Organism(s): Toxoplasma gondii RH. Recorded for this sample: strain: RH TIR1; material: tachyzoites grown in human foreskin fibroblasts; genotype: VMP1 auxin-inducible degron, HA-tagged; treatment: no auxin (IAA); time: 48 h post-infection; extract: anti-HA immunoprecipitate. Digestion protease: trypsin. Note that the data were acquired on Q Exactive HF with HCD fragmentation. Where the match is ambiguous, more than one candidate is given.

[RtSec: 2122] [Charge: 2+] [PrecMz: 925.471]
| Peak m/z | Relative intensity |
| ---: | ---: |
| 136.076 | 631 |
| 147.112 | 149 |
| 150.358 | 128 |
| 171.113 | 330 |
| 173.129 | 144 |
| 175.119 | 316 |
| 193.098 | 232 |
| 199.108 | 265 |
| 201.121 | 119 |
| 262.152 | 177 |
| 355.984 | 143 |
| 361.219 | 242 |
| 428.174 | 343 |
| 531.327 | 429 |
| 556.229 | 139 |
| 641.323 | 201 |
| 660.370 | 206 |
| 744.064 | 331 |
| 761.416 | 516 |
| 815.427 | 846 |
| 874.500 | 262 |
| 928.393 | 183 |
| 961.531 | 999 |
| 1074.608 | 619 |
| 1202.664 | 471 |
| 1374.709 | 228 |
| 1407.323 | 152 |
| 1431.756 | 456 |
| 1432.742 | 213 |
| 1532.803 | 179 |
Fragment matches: y1 +R 175.12; y2 +S 262.15; y3 +V 361.22; y5 +GI 531.33; y6 +E 660.37; y7 +T 761.42; y8 +I 874.50; y9 +S 961.53; y10 +L 1074.61; y11 +Q 1202.66; y13 +GD 1374.71; y14 +G 1431.76; y15 +T 1532.80; y16^2+ +P 815.43; a2 193.10; GI internal 171.11; PT internal 199.11; PTGGD internal 428.17; Imm-Y 136.08
Proposed sequence: GYPTGGDQLSITEGIVSR
Match confidence: 0.99
Other candidates: none
Theoretical neutral mass: 1848.9218 Da; Bond coverage: 14 of 17; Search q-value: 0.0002; Precursor neutral mass: 1848.927 Da; Termini: one end was not made by the enzyme